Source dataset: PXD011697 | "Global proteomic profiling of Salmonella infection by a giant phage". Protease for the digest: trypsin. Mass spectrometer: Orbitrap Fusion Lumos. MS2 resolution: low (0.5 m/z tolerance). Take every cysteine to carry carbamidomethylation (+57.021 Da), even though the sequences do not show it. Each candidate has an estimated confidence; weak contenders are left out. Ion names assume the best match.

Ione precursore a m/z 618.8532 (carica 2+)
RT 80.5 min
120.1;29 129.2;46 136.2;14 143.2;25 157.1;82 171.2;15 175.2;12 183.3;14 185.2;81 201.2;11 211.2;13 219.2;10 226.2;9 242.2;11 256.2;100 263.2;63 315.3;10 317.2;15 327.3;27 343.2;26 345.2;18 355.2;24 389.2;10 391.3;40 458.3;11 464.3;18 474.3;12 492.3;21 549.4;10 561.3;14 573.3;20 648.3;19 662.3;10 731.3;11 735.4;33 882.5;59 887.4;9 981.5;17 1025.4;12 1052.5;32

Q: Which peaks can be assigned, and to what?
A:
256.2 → b3
157.1 → a2
185.2 → b2
263.2 → y2
882.5 → y8
391.3 → y3
735.4 → y7
1052.5 → y10
120.1 → imm(F)
327.3 → a4
355.2 → b4
648.3 → y6
981.5 → y9
561.3 → y5
474.3 → a5

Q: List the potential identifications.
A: AIAVFSSGIKPF (99%)

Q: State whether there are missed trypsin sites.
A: No missed sites.